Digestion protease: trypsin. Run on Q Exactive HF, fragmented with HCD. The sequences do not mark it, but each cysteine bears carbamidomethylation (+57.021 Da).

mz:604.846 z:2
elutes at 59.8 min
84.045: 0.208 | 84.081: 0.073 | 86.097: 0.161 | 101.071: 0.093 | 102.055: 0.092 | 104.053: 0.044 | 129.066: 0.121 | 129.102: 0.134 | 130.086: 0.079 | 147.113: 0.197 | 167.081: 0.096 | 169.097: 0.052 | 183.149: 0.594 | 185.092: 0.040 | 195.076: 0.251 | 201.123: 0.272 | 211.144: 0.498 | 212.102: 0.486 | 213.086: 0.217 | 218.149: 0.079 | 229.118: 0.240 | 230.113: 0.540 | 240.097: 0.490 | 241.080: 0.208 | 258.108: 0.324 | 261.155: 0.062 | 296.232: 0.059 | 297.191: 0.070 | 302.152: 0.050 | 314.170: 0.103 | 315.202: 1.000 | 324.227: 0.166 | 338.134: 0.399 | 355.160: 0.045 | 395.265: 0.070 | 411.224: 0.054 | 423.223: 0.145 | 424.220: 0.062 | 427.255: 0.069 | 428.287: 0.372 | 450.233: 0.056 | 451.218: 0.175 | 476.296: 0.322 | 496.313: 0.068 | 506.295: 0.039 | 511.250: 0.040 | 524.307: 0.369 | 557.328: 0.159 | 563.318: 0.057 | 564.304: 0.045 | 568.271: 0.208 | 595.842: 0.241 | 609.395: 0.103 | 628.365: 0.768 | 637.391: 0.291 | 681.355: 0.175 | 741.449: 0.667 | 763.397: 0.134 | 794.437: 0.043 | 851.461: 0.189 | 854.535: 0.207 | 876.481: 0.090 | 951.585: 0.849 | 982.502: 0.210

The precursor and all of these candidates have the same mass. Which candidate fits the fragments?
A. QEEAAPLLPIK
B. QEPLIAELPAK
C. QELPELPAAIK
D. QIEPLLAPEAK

B.

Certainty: almost certain, 99%
Annotated peaks:
E-H2O immonium: 84.05
K-NH3 immonium: 84.08
L/I immonium: 86.10
a1: 101.07
E immonium: 102.06
y1-H2O: 129.10
y1-NH3: 130.09
y1: 147.11
int(PA): 169.10
int(PL-CO): 183.15
y2-NH3: 201.12
int(PL): 211.14
y2: 218.15
a2: 230.11
b2-H2O: 240.10
b2-NH3: 241.08
b2: 258.11
y3-H2O: 297.19
int(IAE): 314.17
y3: 315.20
int(PLI): 324.23
b3-NH3: 338.13
b3: 355.16
int(PLIA): 395.27
int(AELP): 411.22
int(LIAE): 427.26
y4: 428.29
b4-H2O: 450.23
b4-NH3: 451.22
y9^2: 476.30
int(PLIAE): 524.31
y5: 557.33
b5-H2O: 563.32
b5-NH3: 564.30
prec-H2O^2: 595.84
y6: 628.37
int(PLIAEL): 637.39
y7: 741.45
b7-H2O: 763.40
y8: 854.54
b8-H2O: 876.48
y9: 951.59